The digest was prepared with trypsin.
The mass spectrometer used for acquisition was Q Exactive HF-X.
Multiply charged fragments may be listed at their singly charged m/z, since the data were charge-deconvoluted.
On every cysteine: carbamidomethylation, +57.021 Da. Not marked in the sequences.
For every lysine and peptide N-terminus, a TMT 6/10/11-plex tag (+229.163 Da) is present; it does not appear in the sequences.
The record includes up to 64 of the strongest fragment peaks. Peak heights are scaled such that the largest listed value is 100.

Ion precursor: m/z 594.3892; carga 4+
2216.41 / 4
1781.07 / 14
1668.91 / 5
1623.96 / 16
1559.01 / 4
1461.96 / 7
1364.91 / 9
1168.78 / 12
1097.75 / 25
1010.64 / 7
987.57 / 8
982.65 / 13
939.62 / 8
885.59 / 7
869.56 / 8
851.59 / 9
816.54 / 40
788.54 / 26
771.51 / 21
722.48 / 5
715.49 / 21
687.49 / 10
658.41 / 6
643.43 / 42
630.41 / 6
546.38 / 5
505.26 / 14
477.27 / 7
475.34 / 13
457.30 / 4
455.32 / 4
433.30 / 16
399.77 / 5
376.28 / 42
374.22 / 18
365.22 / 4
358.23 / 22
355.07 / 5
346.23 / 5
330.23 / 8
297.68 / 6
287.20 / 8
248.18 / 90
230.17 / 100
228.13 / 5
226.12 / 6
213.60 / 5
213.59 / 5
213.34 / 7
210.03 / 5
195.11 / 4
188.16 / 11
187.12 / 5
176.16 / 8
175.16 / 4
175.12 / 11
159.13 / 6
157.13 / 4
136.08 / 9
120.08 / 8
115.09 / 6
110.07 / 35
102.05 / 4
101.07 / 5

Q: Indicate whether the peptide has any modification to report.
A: None.

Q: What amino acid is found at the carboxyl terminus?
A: K (lysine).

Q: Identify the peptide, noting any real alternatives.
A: QKTPPPVAPKPAVK
Probability correct: 0.99

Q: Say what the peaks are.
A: y1+ (376.28), y2+ (475.34), y3+ (546.38), y4+ (643.43), y6+ (1097.75), y7+ (1168.78), y9+ (1364.91), y10+ (1461.96), y11+ (1559.01), b1+ (358.23), b2+ (715.49), b3+ (816.54), b4++ (457.30), b5+ (1010.64), b3-H2O++ (399.77), a1+ (330.23), a2+ (687.49), a3+ (788.54), a5+ (982.65), internal PPVA (365.22), internal PVAPK (722.48), Imm-Q (101.07), intact tag (230.17)

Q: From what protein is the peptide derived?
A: Synaptopodin-2 (SYNPO2, Q9UMS6), residues 753 to 766.

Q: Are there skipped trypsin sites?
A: 1 skipped, after K2.

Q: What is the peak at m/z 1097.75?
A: Ion: y6+. m/z: 1097.75. Corresponds to the last 6 residues (PKPAVK), charge 1+.